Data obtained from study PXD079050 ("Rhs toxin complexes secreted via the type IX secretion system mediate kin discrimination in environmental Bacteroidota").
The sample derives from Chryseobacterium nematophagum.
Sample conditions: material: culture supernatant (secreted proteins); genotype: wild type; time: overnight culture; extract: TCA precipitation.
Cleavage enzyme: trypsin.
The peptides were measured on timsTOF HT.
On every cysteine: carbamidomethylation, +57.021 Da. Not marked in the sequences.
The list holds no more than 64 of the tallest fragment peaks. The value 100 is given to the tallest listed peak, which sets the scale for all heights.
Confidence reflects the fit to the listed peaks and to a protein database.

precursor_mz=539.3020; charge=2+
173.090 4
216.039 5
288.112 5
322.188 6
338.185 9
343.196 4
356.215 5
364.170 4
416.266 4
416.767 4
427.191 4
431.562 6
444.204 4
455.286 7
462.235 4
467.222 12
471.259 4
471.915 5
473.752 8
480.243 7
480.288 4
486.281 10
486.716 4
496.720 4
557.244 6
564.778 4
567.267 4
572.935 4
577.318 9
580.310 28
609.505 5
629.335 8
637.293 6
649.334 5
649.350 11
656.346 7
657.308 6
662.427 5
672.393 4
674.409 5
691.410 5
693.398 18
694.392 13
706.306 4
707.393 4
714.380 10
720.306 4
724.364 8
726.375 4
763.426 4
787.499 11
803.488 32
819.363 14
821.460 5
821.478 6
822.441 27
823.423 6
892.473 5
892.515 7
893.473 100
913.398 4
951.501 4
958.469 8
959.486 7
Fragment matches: 338.185 [y2+ +YR] | 467.222 [y3+ +Q[Deamidated]] | 580.310 [y4+ +L] | 693.398 [y5+ +L] | 822.441 [y6+ +Q[Deamidated]] | 893.473 [y7+ +A] | 480.288 [b5-H2O+]
First choice: AIAQ[Deamidated]LLQ[Deamidated]YR
Assignment confidence: very high
Calculated monoisotopic mass: 1076.5866 Da
Error: +2.6 ppm
Share of listed intensity explained: 36%
Backbone bonds with an ion: 6 of 8
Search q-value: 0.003